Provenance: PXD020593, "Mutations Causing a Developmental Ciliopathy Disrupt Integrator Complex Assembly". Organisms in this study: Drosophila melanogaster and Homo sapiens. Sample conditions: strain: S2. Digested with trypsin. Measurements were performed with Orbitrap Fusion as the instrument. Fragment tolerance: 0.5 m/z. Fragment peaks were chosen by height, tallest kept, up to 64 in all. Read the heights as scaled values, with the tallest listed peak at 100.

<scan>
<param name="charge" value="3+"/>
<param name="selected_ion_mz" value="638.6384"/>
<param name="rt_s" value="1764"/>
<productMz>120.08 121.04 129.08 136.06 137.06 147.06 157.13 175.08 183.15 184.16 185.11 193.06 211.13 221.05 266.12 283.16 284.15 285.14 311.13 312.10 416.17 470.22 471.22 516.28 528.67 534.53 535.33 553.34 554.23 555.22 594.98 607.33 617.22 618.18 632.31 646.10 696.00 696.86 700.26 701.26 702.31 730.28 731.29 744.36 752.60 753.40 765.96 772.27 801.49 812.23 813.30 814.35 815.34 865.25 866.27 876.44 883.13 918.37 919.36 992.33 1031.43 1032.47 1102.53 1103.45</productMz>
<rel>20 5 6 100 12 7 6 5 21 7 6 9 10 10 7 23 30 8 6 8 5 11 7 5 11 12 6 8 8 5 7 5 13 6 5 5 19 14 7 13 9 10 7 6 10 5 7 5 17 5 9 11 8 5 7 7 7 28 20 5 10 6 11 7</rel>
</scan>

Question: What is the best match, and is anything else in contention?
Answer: YGYNGEQALGMLFWHK
Reliability: 99%

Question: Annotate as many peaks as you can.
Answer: [(136.06, "immonium Y"), (284.15, "y2"), (918.37, "y7"), (919.36, "y7 M+1"), (120.08, "immonium F"), (617.22, "y4"), (470.22, "y3"), (1102.53, "y9"), (1031.43, "y8"), (221.05, "b2"), (730.28, "y5"), (193.06, "a2"), (266.12, "y2-H2O"), (765.96, "y13^2"), (147.06, "y1"), (866.27, "b8-NH3"), (1103.45, "y9 M+1"), (129.08, "y1-H2O"), (1032.47, "y8 M+1"), (618.18, "y4 M+1"), (812.23, "b7"), (516.28, "y8^2"), (865.25, "b8-H2O")]